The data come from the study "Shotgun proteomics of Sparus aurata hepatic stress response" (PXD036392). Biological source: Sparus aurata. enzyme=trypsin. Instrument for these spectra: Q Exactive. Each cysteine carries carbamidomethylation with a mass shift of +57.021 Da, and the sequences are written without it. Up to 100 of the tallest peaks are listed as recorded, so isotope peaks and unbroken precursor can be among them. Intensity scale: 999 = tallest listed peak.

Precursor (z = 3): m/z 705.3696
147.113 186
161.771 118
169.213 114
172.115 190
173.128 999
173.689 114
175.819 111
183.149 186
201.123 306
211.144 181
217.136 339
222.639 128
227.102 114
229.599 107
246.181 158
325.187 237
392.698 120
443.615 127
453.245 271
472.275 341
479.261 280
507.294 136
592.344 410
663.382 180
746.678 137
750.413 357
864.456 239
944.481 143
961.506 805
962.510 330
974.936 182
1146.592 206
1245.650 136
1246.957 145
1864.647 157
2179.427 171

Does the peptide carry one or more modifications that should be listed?
The answer is no.

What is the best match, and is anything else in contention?
TVSEPLNQVANPNSAIFGGAK, probability 99%

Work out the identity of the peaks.
147.11 is y1 | 173.13 is a2 | 183.15 is internal PL-CO | 201.12 is b2 | 211.14 is internal PL | 227.10 is internal EP | 325.19 is internal PLN | 453.25 is internal PLNQ | 479.26 is y5 | 592.34 is y6 | 663.38 is y7 | 750.41 is y8 | 864.46 is y9 | 944.48 is y10-NH3 | 961.51 is y10 | 962.51 is y10 isotope | 1146.59 is y12 | 1245.65 is y13